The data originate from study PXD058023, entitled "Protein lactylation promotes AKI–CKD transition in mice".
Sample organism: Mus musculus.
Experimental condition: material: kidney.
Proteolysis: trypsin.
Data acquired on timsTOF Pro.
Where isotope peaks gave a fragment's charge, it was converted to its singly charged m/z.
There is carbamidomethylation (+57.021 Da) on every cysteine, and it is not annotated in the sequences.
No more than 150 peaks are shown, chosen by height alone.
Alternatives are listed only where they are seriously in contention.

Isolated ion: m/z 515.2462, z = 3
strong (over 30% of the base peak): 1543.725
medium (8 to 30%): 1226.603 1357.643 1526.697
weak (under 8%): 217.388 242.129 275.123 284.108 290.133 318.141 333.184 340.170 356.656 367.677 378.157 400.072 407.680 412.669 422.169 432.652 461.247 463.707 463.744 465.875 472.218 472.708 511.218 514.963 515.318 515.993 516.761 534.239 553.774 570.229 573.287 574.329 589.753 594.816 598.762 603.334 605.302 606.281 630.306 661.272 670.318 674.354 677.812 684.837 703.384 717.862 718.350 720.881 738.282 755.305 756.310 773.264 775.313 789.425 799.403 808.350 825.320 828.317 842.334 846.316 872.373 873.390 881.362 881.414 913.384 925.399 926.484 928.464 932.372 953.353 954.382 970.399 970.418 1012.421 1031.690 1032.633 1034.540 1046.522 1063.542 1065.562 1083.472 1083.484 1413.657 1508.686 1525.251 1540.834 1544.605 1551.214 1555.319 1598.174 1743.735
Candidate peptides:
1. WMYHHSQLQGTR (99%)
Modifications: none
Chemical formula: C68H98N22O18S
Theoretical neutral mass: 1542.7150 Da
Matched intensity: 70%
Backbone bonds with an ion: 9 of 11
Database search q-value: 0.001
Neutral mass: 1542.717 Da
Stretches of unproven order: G10-R12
Fragment annotation: a2 (290.133) | b5^2 (378.157) | b6-18^2 (412.669) | y4 (461.247) | y8^2 (463.744) | y5 (574.329) | b9^2 (606.281) | y11-18^2 (670.318) | b5 (755.305) | y7 (789.425) | b6 (842.334) | y8 (926.484) | b7 (970.399) | y9-17 (1046.522) | y9 (1063.542) | b8 (1083.484) | y10 (1226.603) | y11 (1357.643) | precursor (1543.725)